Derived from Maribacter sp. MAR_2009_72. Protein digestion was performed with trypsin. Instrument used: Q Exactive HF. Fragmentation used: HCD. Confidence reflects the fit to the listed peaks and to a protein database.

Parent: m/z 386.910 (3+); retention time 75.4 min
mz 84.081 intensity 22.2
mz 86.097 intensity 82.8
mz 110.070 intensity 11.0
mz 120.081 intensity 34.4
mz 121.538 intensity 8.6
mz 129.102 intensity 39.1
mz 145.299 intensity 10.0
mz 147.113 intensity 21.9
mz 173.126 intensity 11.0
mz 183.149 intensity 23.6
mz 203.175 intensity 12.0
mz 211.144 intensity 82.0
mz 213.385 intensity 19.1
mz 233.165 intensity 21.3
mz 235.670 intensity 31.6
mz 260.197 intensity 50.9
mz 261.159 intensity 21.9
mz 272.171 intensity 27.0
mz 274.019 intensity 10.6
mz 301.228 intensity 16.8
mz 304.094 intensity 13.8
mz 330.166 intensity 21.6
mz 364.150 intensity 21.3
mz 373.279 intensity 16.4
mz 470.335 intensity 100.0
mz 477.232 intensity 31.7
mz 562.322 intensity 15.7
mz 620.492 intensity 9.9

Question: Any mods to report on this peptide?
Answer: No, there is none to report.

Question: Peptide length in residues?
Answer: Its length is 10 residues.

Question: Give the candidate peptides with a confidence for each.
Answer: LFTDLVPLIK
ID confidence: 99%

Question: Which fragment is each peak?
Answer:
- 84.081: imm K-NH3
- 86.097: imm L/I
- 120.081: imm F
- 129.102: y1-H2O+
- 147.113: y1+
- 183.149: int. PL-CO
- 211.144: int. PL
- 233.165: a2+
- 235.670: y4++
- 260.197: y2+
- 261.159: b2+
- 330.166: int. TDL
- 364.150: int. FTD
- 373.279: y3+
- 470.335: y4+
- 477.232: b4+

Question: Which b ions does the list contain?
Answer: b2 and b4.

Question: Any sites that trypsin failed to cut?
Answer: No, none.